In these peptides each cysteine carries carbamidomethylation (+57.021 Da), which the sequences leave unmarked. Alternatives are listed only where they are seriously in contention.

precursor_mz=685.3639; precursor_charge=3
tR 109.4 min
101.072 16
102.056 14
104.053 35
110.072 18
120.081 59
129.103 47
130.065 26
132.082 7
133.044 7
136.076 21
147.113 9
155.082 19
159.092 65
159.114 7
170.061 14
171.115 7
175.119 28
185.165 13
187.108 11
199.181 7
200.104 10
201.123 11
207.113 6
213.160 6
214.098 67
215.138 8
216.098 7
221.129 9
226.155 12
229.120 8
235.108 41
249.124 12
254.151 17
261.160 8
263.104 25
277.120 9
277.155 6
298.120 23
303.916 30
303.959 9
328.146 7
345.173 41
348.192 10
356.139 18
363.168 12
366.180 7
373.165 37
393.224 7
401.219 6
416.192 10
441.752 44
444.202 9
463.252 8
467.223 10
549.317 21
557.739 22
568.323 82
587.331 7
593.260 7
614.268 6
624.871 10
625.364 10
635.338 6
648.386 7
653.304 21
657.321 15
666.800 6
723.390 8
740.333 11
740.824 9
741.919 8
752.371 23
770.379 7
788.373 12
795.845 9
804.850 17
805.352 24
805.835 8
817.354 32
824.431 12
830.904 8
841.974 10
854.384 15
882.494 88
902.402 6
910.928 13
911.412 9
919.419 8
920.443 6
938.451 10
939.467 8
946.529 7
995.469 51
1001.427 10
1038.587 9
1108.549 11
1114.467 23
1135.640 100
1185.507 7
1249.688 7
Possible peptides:
1. WWAQSFLPGVPHVVAGFR	99%
PTMs: none | Chemical formula: C101H140N26O21 | Monoisotopic mass: 2053.0686 Da | Precursor mass error: +0.6 ppm | Explained intensity: 39% | Bond coverage: 11 of 17 | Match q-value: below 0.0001 | From protein: Decapping and exoribonuclease protein (Dxo, O70348) | Precursor neutral mass: 2053.070 Da
Peaks accounted for: 175.119 y1+; 549.317 y5+; 648.386 y6+; 393.224 y7++; 882.494 y8+; 441.752 y8++; 1038.587 y10+; 1135.640 y11+; 568.323 y11++; 624.871 y12++; 741.919 y14++; 373.165 b2+; 444.202 b3+; 345.173 a2+; 254.151 PGV internal; 348.192 SFL internal; 363.168 QSF internal; 587.331 PGVPHV internal; 101.072 Imm-Q; 110.072 Imm-H; 120.081 Imm-F; 159.092 Imm-W
Looks chimeric with: DFIGWVWYER (2+, m/z 685.83): 263.104 b2+; 467.223 y3+; 653.304 y4+; 752.371 y5+; 938.451 y6+; 995.469 y7+

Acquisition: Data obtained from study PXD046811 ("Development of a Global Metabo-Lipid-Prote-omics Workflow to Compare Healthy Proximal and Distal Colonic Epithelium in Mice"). Organism(s): Mus musculus. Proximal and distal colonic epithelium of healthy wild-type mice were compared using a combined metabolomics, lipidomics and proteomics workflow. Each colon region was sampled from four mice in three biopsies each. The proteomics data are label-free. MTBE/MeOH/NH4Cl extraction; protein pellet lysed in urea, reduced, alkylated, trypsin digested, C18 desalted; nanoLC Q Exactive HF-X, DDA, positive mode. The sample: genotype: wild type; health: healthy. The peptides result from digestion with trypsin. Fragment spectra were generated by HCD and measured on Q Exactive HF-X.